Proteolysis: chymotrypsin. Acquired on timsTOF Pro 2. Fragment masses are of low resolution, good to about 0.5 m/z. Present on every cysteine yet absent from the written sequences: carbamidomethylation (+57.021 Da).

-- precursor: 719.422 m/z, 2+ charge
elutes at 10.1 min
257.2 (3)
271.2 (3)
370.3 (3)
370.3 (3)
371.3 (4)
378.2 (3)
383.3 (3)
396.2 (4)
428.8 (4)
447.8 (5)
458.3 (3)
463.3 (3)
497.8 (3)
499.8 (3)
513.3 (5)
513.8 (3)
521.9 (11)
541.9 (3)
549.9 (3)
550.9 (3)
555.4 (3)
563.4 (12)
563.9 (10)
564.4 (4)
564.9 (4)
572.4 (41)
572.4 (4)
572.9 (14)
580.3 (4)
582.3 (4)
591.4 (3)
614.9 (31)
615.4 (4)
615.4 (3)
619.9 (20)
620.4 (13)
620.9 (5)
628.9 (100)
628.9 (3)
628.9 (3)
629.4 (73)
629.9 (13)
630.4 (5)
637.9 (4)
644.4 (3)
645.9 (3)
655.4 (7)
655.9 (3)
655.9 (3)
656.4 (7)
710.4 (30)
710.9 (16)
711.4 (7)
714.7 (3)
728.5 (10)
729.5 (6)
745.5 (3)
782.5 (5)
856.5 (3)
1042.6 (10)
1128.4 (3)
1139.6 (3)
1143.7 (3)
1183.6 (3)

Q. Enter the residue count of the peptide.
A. 12 amino acid residues.

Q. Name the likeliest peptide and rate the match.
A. KKISRDKSVTIY
Posterior probability: 99%

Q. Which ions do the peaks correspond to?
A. b2 257.2, b3 370.3, y3-H2O 378.2, y3 396.2, b9++ 521.9, b10-H2O++ 563.4, b10++ 572.4, y5 582.3, b11-H2O++ 619.9, b11++ 628.9, b6 728.5, b6 iso1 729.5, b7 856.5, b9 1042.6, b10 1143.7

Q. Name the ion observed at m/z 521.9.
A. The peak at m/z 521.9 comes from b9++, that is, the first 9 residues (KKISRDKSV), charge 2+.